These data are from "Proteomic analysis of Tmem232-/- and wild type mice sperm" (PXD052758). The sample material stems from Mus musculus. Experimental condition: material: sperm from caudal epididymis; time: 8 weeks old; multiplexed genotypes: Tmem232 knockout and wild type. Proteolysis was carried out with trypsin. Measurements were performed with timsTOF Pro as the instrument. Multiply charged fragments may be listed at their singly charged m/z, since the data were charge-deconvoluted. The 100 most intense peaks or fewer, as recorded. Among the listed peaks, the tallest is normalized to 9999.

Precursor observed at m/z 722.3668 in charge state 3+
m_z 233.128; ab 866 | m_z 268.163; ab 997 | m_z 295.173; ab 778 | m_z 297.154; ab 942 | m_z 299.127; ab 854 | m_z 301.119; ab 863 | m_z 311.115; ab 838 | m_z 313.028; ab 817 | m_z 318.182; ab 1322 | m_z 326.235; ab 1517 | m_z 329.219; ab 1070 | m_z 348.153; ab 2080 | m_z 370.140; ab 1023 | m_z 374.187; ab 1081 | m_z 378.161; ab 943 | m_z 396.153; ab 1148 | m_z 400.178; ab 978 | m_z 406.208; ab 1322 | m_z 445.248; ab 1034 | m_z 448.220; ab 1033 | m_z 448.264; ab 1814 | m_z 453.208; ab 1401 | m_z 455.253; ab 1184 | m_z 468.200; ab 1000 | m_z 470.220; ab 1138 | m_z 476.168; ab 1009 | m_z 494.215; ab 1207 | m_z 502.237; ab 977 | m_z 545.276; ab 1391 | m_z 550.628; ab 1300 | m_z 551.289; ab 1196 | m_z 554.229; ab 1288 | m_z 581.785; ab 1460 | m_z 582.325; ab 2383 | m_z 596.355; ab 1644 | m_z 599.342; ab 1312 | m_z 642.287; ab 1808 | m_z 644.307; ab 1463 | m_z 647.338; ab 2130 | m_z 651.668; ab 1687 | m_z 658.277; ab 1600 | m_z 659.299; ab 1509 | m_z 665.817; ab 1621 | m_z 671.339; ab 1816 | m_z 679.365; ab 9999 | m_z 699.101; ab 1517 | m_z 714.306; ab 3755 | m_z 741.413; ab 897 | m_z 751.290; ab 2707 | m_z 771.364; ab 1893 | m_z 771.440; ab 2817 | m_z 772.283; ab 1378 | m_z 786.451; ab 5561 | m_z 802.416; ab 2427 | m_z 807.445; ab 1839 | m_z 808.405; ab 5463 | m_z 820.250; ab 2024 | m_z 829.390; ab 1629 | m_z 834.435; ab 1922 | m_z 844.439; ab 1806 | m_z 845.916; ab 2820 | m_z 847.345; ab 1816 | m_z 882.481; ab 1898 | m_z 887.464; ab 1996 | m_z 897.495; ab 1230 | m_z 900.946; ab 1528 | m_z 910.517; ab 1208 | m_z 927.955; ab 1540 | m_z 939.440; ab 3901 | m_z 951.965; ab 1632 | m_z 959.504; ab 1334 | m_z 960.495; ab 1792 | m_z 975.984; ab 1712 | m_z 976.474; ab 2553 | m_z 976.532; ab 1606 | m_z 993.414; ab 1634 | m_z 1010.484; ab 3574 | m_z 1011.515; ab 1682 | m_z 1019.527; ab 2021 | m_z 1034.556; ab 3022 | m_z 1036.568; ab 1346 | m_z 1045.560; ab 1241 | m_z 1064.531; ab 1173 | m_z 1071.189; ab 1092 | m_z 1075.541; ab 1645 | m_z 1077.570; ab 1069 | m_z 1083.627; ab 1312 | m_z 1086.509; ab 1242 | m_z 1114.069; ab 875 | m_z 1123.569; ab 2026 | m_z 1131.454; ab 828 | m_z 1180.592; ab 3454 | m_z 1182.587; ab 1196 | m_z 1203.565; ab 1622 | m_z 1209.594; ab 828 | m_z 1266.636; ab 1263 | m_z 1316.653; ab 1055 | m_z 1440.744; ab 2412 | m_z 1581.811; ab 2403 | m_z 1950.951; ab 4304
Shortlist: {"TLPYSYFLGIAMEPHQAAR": 0.99}
PTMs: none | Chemical formula: C100H149N25O27S | Intensity explained: 30% | Cleavages seen: 12 of 18 | Taxon: Mus musculus | Precursor neutral mass: 2164.079 Da
Fragment matches: 318.182 = int FLG; 348.153 = int PYS; 445.248 = y_4; 470.220 = y_8(2+); 581.785 = y_11-H2O(2+); 647.338 = y_12(2+); 679.365 = y_6; 802.416 = y_14(2+); 808.405 = y_7; 845.916 = y_15(2+); 939.440 = y_8; 951.965 = b_17-NH3(2+); 975.984 = y_17(2+); 1010.484 = y_9; 1123.569 = y_10; 1180.592 = y_11; 1440.744 = y_13; 1950.951 = y_17